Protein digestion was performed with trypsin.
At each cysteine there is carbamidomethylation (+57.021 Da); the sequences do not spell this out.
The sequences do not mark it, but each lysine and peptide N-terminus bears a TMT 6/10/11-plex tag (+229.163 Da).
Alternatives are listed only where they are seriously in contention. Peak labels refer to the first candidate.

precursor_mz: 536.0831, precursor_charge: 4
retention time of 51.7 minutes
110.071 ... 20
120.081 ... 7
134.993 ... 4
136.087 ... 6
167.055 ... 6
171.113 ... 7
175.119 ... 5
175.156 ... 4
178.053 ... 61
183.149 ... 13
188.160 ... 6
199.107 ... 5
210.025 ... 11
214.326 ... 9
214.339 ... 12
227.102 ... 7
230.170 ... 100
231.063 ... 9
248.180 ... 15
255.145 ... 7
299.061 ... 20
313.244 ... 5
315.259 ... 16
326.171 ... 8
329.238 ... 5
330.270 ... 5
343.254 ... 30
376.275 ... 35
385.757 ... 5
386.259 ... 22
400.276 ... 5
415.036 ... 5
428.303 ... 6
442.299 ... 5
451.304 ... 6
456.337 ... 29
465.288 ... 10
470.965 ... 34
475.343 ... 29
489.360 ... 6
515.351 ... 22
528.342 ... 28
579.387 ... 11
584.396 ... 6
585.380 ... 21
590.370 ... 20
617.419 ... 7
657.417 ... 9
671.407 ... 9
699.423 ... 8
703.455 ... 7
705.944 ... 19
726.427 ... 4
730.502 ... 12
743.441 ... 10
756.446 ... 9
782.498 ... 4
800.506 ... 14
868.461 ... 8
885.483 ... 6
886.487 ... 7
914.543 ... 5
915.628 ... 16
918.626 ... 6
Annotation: y1+ = 376.275, y2+ = 475.343, y3+ = 590.370, y4+ = 703.455, y5+ = 800.506, y6++ = 579.387, b1+ = 343.254, b2+ = 456.337, b3+ = 585.380, b4+ = 699.423, b5+ = 756.446, b6+ = 885.483, b8++ = 671.407, y5-H2O+ = 782.498, b6-NH3+ = 868.461, a1+ = 315.259, int. PLD = 326.171, cleaved tag = 230.170, b6+ iso1 = 886.487
Proposed peptides:
#1 ILENGEVKPLDVK	99%
Mods: only the fixed ones
Elemental formula: C89[13C]12H172N19[15N]3O27
Precursor error: -2.0 ppm
Intensity explained: 43%
Backbone bonds with an ion: 12 of 12
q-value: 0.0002
Precursor neutral mass: 2140.303 Da
Residues whose order the peaks leave open: none